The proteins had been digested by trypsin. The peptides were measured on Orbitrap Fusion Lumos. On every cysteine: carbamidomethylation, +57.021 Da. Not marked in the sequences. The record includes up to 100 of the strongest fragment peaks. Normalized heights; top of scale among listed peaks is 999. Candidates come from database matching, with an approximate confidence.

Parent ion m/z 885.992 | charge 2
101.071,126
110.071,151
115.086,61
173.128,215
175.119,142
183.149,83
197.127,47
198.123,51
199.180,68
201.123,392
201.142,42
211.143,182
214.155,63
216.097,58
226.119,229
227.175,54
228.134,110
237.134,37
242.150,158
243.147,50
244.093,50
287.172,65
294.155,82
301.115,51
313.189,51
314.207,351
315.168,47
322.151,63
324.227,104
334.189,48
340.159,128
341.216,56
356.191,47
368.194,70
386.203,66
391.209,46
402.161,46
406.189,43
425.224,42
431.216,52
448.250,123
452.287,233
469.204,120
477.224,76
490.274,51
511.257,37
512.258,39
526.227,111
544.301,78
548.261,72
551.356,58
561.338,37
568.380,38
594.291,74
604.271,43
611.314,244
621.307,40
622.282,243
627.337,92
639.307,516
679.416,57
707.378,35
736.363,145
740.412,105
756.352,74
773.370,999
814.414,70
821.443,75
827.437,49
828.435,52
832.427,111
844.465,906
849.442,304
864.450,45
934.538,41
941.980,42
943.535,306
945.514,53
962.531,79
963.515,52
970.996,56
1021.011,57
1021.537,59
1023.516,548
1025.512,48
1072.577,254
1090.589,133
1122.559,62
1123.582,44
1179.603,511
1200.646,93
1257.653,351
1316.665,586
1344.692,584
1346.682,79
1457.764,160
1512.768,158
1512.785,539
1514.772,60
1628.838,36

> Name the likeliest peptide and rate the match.
SLLLSGQEVPWLSSVR
Reliability: 99%

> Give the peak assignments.
844.465 -> y7, 1344.692 -> y12, 201.123 -> b2, 1257.653 -> y11, 314.207 -> b3, 943.535 -> y8, 1072.577 -> y9, 173.128 -> a2, 1457.764 -> y13, 175.119 -> y1, 101.071 -> Q immonium, 448.250 -> y4, 1200.646 -> y10, 544.301 -> y5-NH3, 386.203 -> int. LSGQ, 828.435 -> b8, 827.437 -> y7-NH3, 402.161 -> int. SGQE, 561.338 -> y5